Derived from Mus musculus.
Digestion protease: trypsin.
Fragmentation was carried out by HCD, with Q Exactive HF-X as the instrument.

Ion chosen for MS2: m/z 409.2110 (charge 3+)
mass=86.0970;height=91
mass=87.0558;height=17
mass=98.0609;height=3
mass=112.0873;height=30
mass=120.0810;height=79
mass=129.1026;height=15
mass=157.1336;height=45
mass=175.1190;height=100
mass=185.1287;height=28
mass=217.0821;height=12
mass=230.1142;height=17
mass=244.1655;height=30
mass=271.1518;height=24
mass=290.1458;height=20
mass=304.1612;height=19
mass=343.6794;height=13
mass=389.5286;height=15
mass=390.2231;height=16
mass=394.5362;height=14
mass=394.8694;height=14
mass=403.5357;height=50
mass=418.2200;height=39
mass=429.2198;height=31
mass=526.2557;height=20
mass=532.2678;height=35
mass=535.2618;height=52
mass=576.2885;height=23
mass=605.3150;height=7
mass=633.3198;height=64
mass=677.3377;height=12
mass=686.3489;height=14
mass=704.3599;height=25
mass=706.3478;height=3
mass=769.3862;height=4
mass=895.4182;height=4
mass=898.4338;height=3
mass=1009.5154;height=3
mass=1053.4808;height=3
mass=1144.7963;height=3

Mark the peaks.
87.06 -> immonium N, 112.09 -> immonium R-NH3, 120.08 -> immonium F, 175.12 -> y1+, 271.15 -> b3+, 290.15 -> y2+, 390.22 -> a4+, 403.54 -> precursor-NH3+++, 418.22 -> b4+, 429.22 -> y3-NH3+, 526.26 -> b9++, 532.27 -> b5+, 535.26 -> y9++, 576.29 -> y4-NH3+, 677.34 -> y5-NH3+

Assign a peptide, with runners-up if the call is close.
1) RGGFNTFRDR 99%

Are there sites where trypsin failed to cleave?
2 altogether: after R1 and R8.